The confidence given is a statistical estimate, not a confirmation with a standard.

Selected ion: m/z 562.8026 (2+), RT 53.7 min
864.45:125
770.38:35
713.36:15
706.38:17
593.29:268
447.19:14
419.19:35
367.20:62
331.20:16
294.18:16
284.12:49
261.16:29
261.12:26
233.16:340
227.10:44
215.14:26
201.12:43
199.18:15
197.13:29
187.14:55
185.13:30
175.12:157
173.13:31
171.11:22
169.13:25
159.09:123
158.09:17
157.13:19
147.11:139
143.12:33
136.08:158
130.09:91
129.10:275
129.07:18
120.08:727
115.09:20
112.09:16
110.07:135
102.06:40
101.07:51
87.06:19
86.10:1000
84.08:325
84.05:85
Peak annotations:
* 147.11 = y1 +K
* 367.20 = y3 +GY
* 593.29 = y5 +PE
* 706.38 = y6 +L
* 864.45 = y8 +SA
* 261.16 = b2 +FI
* 129.10 = y1-H2O
* 130.09 = y1-NH3
* 233.16 = a2
* 157.13 = AL-CO internal
* 173.13 = IS-CO internal
* 185.13 = AL internal
* 201.12 = IS internal
* 227.10 = PE internal
* 284.12 = PEG internal
* 447.19 = PEGY internal
* 84.05 = immonium E-H2O
* 84.08 = immonium K-NH3
* 86.10 = immonium L/I
* 102.06 = immonium E
* 120.08 = immonium F
* 136.08 = immonium Y
Rank 1: FISALPEGYK
Chance of being right: 0.99
Runners-up: nothing close
Theoretical neutral mass: 1123.5914 Da
Mass error: -0.6 ppm
Explained intensity: 81%
Bond coverage: 5 of 9
Observed mass: 1123.591 Da
Residues whose order the peaks leave open: F1-I2, S3-A4, P6-E7, G8-Y9

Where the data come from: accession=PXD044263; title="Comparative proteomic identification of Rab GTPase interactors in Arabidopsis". The specimen is from Arabidopsis thaliana. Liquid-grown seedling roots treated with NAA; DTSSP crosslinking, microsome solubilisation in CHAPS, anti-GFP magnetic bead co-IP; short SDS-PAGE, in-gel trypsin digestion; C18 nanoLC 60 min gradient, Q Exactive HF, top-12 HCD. Recorded for this sample: strain: Col-0; material: roots; treatment: naphthyl acetic acid; dose: 5 µM; time: 3 days after treatment (17 days growth); medium: 0.3x Murashige and Skoog, 1% sucrose, liquid; extract: anti-GFP co-immunoprecipitation of crosslinked microsomes. Proteins were digested with trypsin.